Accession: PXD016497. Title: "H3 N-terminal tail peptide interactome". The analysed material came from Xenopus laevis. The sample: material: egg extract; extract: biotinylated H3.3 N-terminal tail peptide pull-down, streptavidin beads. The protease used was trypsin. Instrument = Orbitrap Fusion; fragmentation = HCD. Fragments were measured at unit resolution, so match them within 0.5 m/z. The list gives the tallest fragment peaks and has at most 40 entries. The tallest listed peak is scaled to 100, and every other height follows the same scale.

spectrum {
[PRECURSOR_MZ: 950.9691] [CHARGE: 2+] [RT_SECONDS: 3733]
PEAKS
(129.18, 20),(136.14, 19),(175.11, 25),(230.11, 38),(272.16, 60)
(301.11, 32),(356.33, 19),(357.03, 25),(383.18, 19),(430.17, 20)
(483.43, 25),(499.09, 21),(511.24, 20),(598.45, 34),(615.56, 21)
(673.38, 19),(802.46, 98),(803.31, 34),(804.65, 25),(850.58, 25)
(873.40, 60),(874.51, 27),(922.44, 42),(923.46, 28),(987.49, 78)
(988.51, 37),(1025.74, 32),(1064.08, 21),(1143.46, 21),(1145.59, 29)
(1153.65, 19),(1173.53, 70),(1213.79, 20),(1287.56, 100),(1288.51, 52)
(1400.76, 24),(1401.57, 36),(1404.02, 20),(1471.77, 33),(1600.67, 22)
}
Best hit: TQAEALNWNAPSQAFPR
Conf.: 0.99
Formula: C84H125N25O26
Theoretical neutral mass: 1899.9228 Da
Explained intensity: 59%
Backbone bonds with an ion: 11 of 16
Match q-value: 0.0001
Protein: Tubulin-specific chaperone D (tbcd.L, A0A1L8EUQ4)
Residues: 947-963
Neutral mass: 1899.924 Da
Order taken from the database: T1-Q2, P11-F15
Ion assignments: 1287.56 (y11) | 802.46 (y7) | 987.49 (y9) | 1173.53 (y10) | 272.16 (y2) | 873.40 (y8) | 1288.51 (y11+i) | 230.11 (b2) | 988.51 (y9+i) | 803.31 (y7+i) | 1471.77 (y13) | 301.11 (b3) | 874.51 (y8+i) | 175.11 (y1) | 1400.76 (y12) | 1600.67 (y14) | 430.17 (b4)